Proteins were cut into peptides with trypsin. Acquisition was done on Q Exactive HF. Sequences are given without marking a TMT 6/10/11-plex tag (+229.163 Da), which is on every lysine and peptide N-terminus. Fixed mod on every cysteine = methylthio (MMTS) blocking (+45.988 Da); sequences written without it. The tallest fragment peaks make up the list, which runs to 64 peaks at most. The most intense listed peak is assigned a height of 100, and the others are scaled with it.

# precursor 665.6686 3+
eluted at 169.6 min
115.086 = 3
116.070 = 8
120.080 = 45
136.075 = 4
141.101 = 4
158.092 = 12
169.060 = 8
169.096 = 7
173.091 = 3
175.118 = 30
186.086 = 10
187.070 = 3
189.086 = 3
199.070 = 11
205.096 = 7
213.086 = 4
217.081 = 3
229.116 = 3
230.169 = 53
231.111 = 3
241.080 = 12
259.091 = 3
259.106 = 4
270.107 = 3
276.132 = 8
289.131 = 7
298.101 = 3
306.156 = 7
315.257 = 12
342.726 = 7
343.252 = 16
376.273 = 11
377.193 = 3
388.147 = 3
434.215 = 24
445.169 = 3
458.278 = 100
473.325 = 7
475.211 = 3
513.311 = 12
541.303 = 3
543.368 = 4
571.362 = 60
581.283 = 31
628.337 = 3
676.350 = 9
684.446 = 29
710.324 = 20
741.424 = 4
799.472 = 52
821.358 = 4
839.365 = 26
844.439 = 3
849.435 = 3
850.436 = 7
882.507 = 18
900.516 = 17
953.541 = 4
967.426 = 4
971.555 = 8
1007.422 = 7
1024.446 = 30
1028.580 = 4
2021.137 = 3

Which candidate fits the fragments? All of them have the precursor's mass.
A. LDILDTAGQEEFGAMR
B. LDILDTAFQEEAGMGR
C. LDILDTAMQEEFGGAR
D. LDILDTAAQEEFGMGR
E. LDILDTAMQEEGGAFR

The answer is A.

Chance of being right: 99%
Interpreted peaks: 175.118 (y1), 306.156 (y2), 377.193 (y3), 434.215 (y4), 581.283 (y5), 710.324 (y6), 839.365 (y7), 967.426 (y8), 1024.446 (y9), 343.252 (b1), 458.278 (b2), 571.362 (b3), 684.446 (b4), 799.472 (b5), 900.516 (b6), 971.555 (b7), 1028.580 (b8), 158.092 (y1-NH3), 289.131 (y2-NH3), 821.358 (y7-H2O), 475.211 (y8-H2O 2+), 1007.422 (y9-NH3), 882.507 (b6-H2O), 953.541 (b7-H2O), 315.257 (a1), 543.368 (a3), 173.091 (internal-TA), 186.086 (internal-GQ), 189.086 (internal-DT-CO), 199.070 (internal-DT-H2O), 205.096 (internal-FG), 217.081 (internal-DT), 229.116 (internal-DI), 241.080 (internal-EE-H2O), 259.091 (internal-EE), 276.132 (internal-FGA), 120.080 (immonium F), 230.169 (intact tag)